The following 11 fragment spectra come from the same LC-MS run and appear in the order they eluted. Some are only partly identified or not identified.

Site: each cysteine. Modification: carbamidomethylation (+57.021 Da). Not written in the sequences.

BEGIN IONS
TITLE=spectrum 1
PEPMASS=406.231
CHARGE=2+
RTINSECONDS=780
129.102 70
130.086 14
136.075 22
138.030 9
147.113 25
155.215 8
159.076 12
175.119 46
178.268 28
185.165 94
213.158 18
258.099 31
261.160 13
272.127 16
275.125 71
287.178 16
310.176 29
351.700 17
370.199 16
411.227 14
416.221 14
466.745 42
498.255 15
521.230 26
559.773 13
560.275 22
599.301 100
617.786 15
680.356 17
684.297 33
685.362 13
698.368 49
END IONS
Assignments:
* 147.11 = y1 +K
* 310.18 = y2 +Y
* 411.23 = y3 +T
* 498.26 = y4 +S
* 599.30 = y5 +T
* 698.37 = y6 +V
* 213.16 = b2 +IV
* 129.10 = y1-H2O
* 130.09 = y1-NH3
* 680.36 = y6-H2O
* 185.17 = a2
* 136.08 = Imm-Y
Plausible peptides:
#1 IVTSTYK	99%
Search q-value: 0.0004
Taxon: Mus musculus
Neutral mass: 810.447 Da
Residues the ladder does not order: none

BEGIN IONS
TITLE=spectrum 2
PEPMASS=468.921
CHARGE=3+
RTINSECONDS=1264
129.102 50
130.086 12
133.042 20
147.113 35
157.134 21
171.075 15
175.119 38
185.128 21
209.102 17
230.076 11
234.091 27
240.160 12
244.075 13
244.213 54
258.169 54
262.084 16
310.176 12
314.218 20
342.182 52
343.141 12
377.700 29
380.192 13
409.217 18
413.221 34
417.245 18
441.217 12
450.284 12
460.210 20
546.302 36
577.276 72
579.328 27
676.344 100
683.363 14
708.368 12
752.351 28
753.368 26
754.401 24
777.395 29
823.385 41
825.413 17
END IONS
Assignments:
* 147.11 = y1 +K
* 450.28 = b4
* 129.10 = y1-H2O
* 130.09 = y1-NH3
Plausible peptides:
#1 KLAHAMMEAFKK	60%
Neutral mass: 1403.741 Da

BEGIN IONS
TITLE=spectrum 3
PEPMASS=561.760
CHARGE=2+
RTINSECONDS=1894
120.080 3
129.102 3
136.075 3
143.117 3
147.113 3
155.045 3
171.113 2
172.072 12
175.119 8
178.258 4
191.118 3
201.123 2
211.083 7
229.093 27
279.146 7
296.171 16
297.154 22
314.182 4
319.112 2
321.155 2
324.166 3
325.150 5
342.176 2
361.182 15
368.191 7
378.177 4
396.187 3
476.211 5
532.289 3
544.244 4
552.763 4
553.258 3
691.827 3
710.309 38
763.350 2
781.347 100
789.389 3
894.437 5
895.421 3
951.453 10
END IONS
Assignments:
* 175.12 = y1 +R
* 361.18 = y3 +GE
* 476.21 = y4 +D
* 710.31 = y6 +FS
* 781.35 = y7 +A
* 894.44 = y8 +I
* 951.45 = y9 +G
* 172.07 = b2 +GN
* 229.09 = b3 +G
* 342.18 = b4 +I
* 155.05 = b2-NH3
* 211.08 = b3-H2O
* 324.17 = b4-H2O
* 325.15 = b4-NH3
* 396.19 = b5-NH3
* 314.18 = a4
* 143.12 = int GI-CO
* 171.11 = int GI
* 120.08 = Imm-F
Plausible peptides:
#1 GNGIAFSDGER	99%
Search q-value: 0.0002
Taxon: Mus musculus
Neutral mass: 1121.505 Da
Residues the ladder does not order: G1-N2, F6-S7, G9-E10

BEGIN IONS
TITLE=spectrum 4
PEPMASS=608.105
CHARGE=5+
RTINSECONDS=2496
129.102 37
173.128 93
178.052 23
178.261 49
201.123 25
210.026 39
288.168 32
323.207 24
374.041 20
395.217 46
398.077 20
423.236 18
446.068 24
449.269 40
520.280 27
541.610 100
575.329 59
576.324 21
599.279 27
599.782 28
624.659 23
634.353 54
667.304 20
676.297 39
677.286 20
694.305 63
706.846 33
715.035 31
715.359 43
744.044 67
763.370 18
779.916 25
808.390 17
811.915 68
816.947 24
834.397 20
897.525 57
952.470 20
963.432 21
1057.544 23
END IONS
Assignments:
* 575.33 = y5
* 288.17 = y5^2
* 897.53 = y8 +PPK
* 449.27 = y8^2
* 634.35 = y11^2 +PLC
* 423.24 = y11^3
* 816.95 = y14^2 +VEH
* 715.04 = y19^3
* 744.04 = y20^3 +S
* 694.31 = b6
* 676.30 = b6-H2O
* 677.29 = b6-NH3
* 963.43 = b9-H2O
* 323.21 = int PPK
Plausible peptides:
#1 KYEDGTISSNATHVEHPLCPPKPGFVR	90%
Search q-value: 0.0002
Taxon: Mus musculus
Neutral mass: 3035.489 Da
Residues the ladder does not order: K1-T6, S9-H13, V14-H16, P17-C19, P20-K22, P23-R27

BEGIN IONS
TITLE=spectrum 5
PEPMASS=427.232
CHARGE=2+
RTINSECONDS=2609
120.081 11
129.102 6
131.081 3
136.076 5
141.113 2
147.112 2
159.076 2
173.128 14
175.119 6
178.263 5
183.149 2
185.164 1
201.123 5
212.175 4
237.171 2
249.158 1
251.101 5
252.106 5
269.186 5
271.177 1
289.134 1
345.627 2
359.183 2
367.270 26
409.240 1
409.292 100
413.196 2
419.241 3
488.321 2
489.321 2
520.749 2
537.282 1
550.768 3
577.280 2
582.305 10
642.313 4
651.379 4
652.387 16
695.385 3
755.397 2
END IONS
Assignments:
* 175.12 = y1 +R
* 419.24 = y3 +LM
* 582.31 = y4 +Y
* 695.39 = y5 +I
* 159.08 = b2 +SA
* 289.13 = y2-NH3
* 131.08 = a2
* 136.08 = Imm-Y
Plausible peptides:
#1 SAIYLMR	90%
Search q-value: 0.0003
Taxon: Mus musculus
Neutral mass: 852.449 Da
Residues the ladder does not order: S1-A2, L5-M6

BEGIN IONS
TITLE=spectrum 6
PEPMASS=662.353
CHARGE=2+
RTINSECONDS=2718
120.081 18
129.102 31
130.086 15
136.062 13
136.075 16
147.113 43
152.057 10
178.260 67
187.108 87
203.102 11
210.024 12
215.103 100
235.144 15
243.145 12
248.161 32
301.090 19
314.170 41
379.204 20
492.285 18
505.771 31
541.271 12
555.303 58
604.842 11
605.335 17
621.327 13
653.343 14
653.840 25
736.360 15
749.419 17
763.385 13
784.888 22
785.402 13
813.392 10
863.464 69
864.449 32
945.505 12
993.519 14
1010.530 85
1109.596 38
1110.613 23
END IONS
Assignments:
* 147.11 = y1 +K
* 248.16 = y2 +T
* 379.20 = y3 +M
* 492.29 = y4 +L
* 621.33 = y5 +E
* 749.42 = y6 +K
* 863.46 = y7 +N
* 1010.53 = y8 +F
* 505.77 = y8^2
* 1109.60 = y9 +V
* 555.30 = y9^2
* 604.84 = y10^2 +V
* 215.10 = b2 +DV
* 314.17 = b3 +V
* 945.51 = b8
* 129.10 = y1-H2O
* 130.09 = y1-NH3
* 993.52 = y8-NH3
* 187.11 = a2
* 653.34 = p-H2O^2
* 653.84 = p-NH3^2
* 243.15 = int NK
* 120.08 = Imm-F
Plausible peptides:
#1 DVVFNKELMTK	99%
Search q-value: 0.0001
Taxon: Mus musculus
Neutral mass: 1322.691 Da
Residues the ladder does not order: none

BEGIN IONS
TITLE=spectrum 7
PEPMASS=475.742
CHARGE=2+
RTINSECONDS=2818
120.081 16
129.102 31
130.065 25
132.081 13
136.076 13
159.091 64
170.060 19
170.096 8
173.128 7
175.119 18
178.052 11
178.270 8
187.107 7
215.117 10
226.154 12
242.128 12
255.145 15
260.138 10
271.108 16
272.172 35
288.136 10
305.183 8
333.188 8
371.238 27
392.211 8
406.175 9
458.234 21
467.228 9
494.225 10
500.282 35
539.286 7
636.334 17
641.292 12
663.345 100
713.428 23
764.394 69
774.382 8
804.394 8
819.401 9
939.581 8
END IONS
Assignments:
* 175.12 = y1 +R
* 272.17 = y2 +P
* 371.24 = y3 +V
* 500.28 = y4 +E
* 663.35 = y5 +Y
* 764.39 = y6 +T
* 288.14 = b2 +WT
* 255.15 = y2-NH3
* 260.14 = a2
* 467.23 = p-NH3^2
* 136.08 = Imm-Y
* 159.09 = Imm-W
Plausible peptides:
#1 WTYEVPR	99%
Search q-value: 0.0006
Taxon: Mus musculus
Neutral mass: 949.469 Da
Residues the ladder does not order: none

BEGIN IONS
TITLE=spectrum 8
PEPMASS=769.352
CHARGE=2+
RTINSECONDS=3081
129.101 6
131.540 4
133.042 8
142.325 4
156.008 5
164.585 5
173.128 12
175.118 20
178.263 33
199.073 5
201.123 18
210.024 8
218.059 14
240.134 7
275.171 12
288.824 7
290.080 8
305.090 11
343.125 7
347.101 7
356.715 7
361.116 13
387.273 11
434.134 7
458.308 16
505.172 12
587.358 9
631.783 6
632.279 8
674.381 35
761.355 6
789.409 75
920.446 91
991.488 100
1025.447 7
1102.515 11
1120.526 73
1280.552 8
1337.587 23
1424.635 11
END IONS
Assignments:
* 175.12 = y1 +R
* 387.27 = y3 +LV
* 458.31 = y4 +A
* 587.36 = y5 +E
* 674.38 = y6 +S
* 789.41 = y7 +D
* 920.45 = y8 +M
* 991.49 = y9 +A
* 1120.53 = y10 +E
* 1280.55 = y11 +C
* 1337.59 = y12 +G
* 1424.64 = y13 +S
* 201.12 = b2 +LS
* 1102.52 = y10-H2O
* 631.78 = y11-H2O^2
* 632.28 = y11-NH3^2
* 240.13 = b3-H2O
* 173.13 = a2
* 218.06 = int GC
* 290.08 = int CE
* 305.09 = int SGC
* 347.10 = int GCE
* 361.12 = int CEA
* 434.13 = int SGCE
* 133.04 = Imm-C(cam)
Plausible peptides:
#1 LSGCEAMDSEALVR	99%
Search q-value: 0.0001
Neutral mass: 1536.689 Da
Residues the ladder does not order: L12-V13

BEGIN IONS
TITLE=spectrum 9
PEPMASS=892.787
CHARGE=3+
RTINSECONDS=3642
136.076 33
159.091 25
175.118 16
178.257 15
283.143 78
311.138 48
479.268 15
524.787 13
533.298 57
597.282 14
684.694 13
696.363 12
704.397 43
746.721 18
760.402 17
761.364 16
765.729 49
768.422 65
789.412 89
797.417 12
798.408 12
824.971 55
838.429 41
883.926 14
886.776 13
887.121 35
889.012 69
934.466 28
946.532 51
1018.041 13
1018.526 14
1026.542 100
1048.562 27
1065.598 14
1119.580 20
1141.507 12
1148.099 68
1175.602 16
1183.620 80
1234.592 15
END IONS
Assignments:
* 175.12 = y1 +R
* 1065.60 = y9
* 533.30 = y9^2
* 704.40 = y13^2
* 768.42 = y14^2 +Q
* 824.97 = y15^2 +I
* 889.01 = y16^2 +K
* 946.53 = y17^2 +D
* 1026.54 = y18^2 +C
* 1119.58 = y19^2 +W
* 1148.10 = y20^2 +G
* 765.73 = y20^3
* 1183.62 = y21^2 +A
* 789.41 = y21^3
* 311.14 = b2 +YF
* 1141.51 = b9
* 838.43 = y7-NH3
* 1048.56 = y9-NH3
* 524.79 = y9-NH3^2
* 1018.04 = y18-NH3^2
* 283.14 = a2
* 886.78 = p-H2O^3
* 887.12 = p-NH3^3
* 136.08 = Imm-Y
* 159.09 = Imm-W
Plausible peptides:
#1 YFAGWCDKIQGATIPINQARPNR	99%
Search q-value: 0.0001
Taxon: Mus musculus
Neutral mass: 2675.339 Da
Residues the ladder does not order: Y1-F2, G11-I14, P15-N22

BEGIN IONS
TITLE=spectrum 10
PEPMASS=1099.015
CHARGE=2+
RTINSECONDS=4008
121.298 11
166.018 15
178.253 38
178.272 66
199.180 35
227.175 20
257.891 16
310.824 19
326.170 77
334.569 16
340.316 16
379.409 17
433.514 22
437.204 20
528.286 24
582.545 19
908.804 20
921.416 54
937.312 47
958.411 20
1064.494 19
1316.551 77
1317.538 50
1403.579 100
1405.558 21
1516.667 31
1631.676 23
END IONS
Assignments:
* 528.29 = y6
* 958.41 = y10
* 1316.55 = y14
* 1403.58 = y15 +S
* 1516.67 = y16 +L
* 1631.68 = y17 +D
* 921.42 = y19^2 +PL
* 227.18 = b2 +LL
* 199.18 = a2
* 326.17 = int PLD
Plausible peptides:
#1 LLEPLDLSGGDEDEGEAAGGPR	90%
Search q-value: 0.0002
Neutral mass: 2196.015 Da
Residues the ladder does not order: P4-L5, G9-E12, D13-E16, A17-R22

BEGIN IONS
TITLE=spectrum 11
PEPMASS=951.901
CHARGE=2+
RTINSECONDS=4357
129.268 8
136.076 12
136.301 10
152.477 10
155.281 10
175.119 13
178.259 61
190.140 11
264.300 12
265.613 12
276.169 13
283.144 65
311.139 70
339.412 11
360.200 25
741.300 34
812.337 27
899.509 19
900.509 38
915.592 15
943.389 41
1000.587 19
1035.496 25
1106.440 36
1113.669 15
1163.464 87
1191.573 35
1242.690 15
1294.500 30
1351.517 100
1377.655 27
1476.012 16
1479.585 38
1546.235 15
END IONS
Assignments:
* 175.12 = y1 +R
* 276.17 = y2 +T
* 741.30 = y6
* 812.34 = y7 +A
* 943.39 = y8 +M
* 1106.44 = y9 +Y
* 1163.46 = y10 +G
* 1294.50 = y11 +M
* 1351.52 = y12 +G
* 1479.59 = y13 +Q
* 311.14 = b2 +YF
* 283.14 = a2
* 136.08 = Imm-Y
Plausible peptides:
#1 YFLQGMGYMASSCMTR	99%
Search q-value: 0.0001
Taxon: Mus musculus
Neutral mass: 1901.787 Da
Residues the ladder does not order: Y1-F2, S11-M14

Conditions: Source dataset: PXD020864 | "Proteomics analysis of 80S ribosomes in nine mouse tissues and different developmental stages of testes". The sample analysed here came from Mus musculus. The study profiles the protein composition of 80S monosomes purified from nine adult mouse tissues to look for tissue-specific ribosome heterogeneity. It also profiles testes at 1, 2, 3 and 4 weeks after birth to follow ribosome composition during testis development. Sample details: material: liver; time: adult; extract: 80S ribosome (monosome) proteins. Enzyme used for proteolysis: trypsin. Instrument used: Orbitrap Fusion Lumos. Fragmentation used: HCD.